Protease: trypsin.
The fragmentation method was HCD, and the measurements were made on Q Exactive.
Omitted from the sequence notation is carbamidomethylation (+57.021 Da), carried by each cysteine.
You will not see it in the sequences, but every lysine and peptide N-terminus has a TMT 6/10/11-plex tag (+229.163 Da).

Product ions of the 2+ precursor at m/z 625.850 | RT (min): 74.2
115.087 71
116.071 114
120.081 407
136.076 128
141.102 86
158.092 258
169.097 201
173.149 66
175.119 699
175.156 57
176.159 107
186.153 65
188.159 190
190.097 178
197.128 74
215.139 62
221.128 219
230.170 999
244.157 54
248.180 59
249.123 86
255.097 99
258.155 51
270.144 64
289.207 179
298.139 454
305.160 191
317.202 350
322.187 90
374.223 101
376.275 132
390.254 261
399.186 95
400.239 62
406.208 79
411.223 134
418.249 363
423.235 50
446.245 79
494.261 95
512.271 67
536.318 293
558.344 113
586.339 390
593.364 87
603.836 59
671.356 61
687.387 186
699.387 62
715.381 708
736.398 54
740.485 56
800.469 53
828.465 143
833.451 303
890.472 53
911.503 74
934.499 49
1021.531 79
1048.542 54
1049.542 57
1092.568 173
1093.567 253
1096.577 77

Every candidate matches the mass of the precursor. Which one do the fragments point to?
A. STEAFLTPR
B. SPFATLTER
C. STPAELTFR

Answer: C (STPAELTFR). Ion types: b and y; matched: 5 for A, 3 for B and 12 for C.

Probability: 0.99
Marked peaks: 175.119 [y1]; 322.187 [y2]; 423.235 [y3]; 536.318 [y4]; 736.398 [y6]; 833.451 [y7]; 934.499 [y8]; 317.202 [b1]; 418.249 [b2]; 586.339 [b4]; 715.381 [b5]; 828.465 [b6]; 158.092 [y1-NH3]; 305.160 [y2-NH3]; 406.208 [y3-NH3]; 400.239 [b2-H2O]; 911.503 [b7-H2O]; 289.207 [a1]; 390.254 [a2]; 558.344 [a4]; 687.387 [a5]; 800.469 [a6]; 141.102 [int. PA-CO]; 169.097 [int. PA]; 197.128 [int. LT-H2O]; 215.139 [int. LT]; 221.128 [int. TF-CO]; 249.123 [int. TF]; 270.144 [int. TPA]; 298.139 [int. PAE]; 399.186 [int. TPAE]; 411.223 [int. PAEL]; 512.271 [int. PAELT]; 120.081 [imm F]; 230.170 [tag ion]